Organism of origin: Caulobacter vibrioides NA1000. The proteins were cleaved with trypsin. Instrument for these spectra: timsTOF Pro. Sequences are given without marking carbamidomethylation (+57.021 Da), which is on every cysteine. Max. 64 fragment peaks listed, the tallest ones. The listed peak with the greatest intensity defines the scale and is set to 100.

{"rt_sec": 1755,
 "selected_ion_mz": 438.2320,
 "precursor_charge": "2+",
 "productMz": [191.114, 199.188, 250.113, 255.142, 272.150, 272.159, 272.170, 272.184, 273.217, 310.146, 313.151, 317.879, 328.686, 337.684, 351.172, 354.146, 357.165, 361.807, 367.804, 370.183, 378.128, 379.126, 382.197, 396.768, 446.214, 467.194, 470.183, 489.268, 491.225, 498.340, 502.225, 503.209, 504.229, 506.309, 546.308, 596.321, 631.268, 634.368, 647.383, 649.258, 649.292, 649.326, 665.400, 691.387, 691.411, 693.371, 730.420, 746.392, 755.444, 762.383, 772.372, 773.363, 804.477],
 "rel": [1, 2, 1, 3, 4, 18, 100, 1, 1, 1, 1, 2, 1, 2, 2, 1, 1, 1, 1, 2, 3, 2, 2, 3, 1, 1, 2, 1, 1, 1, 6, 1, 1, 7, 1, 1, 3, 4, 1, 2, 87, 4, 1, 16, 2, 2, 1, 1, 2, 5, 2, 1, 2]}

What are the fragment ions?
272.170 = y2 +PR, 502.225 = y4 +DD, 649.292 = y5 +F, 762.383 = y6 +I, 489.268 = b4, 255.142 = y2-NH3, 378.128 = int(FDD)

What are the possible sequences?
LIFDDPR (99%)

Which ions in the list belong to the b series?
b4.

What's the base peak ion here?
The ion at m/z 272.170 is y2, corresponding to the last 2 residues (PR), charge 1+.